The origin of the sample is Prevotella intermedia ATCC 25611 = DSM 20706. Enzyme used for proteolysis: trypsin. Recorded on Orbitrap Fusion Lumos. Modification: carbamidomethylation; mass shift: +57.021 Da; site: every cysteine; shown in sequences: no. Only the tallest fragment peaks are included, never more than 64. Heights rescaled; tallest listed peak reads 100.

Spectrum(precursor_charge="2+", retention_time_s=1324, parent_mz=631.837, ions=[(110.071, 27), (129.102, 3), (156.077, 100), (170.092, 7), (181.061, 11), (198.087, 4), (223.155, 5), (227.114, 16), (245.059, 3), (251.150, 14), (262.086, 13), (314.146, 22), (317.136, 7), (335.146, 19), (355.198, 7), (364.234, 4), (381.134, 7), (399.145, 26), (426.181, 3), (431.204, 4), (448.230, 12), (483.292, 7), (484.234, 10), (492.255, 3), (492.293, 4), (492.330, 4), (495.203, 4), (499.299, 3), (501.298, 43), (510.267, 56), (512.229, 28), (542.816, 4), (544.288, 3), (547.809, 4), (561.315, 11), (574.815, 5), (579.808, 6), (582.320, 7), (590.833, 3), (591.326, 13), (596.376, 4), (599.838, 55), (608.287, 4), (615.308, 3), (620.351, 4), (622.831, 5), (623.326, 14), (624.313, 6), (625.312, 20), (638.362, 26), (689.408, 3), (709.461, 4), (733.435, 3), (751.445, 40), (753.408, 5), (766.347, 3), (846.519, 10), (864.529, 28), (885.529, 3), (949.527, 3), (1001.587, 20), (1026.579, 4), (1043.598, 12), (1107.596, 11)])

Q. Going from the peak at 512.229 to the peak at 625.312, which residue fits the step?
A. Taking the difference yields 113.083, in agreement with leucine or isoleucine (L/I), residue mass 113.084.

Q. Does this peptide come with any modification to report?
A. Yes. Modification entry: oxidation on M2.

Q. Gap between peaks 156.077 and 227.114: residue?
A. Observed 71.037, residue mass 71.037, matched to alanine (A).

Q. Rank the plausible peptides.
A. NM(ox)HLLKPVSAH - 99%

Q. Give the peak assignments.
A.
- 110.071: Imm-H
- 156.077: y1
- 198.087: b2-CH4SO
- 223.155: HL-CO internal
- 227.114: y2
- 245.059: b2-NH3
- 251.150: HL internal
- 262.086: b2
- 314.146: y3
- 335.146: b3-CH4SO
- 355.198: PVSA internal
- 364.234: HLL internal
- 381.134: b3-H2O
- 399.145: b3
- 448.230: b4-CH4SO
- 484.234: a4
- 492.255: y5-H2O
- 492.293: y9-H2O++
- 492.330: HLLK internal
- 495.203: b4-NH3
- 501.298: y9++
- 510.267: y5
- 512.229: b4
- 542.816: y10-CH4SO++
- 561.315: b5-CH4SO
- 574.815: y10++
- 599.838: prec-CH4SO++
- 608.287: b5-NH3
- 620.351: y6-H2O
- 622.831: prec-H2O++
- 623.326: prec-NH3++
- 625.312: b5
- 638.362: y6
- 689.408: b6-CH4SO
- 733.435: y7-H2O
- 751.445: y7
- 753.408: b6
- 846.519: y8-H2O
- 864.529: y8
- 885.529: b8-CH4SO
- 949.527: b8
- 1001.587: y9
- 1043.598: b10-CH4SO
- 1107.596: b10

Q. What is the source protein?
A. Peptidase M6 (CUB97_03000, A0A2M8M7Z6), residues 107 to 117 (not unique: other genes encoding it, 11).

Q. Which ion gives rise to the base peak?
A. Peak at m/z 156.077, assigned y1: the last residue (H), charge 1+.